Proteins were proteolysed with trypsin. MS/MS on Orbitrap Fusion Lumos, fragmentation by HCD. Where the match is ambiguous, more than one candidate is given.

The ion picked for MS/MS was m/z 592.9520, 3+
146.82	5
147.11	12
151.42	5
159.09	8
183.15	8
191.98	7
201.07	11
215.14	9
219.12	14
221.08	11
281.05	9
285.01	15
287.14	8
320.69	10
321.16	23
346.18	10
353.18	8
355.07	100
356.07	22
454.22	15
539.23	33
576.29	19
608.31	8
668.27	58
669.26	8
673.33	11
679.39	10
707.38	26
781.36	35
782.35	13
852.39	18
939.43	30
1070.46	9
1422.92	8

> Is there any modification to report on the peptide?
Yes, list oxidation on M1 and propionamide on C14.

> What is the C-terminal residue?
K = lysine.

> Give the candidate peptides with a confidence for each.
M[Oxidation]VVTFLMSALESMC[Propionamide]K
Conf.: 0.90

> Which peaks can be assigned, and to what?
147.11 y1
321.16 y2
539.23 y4
668.27 y5
781.36 y6
852.39 y7
939.43 y8
1070.46 y9
346.18 b3
707.38 b6
576.29 b5-H2O
219.12 a2
679.39 a6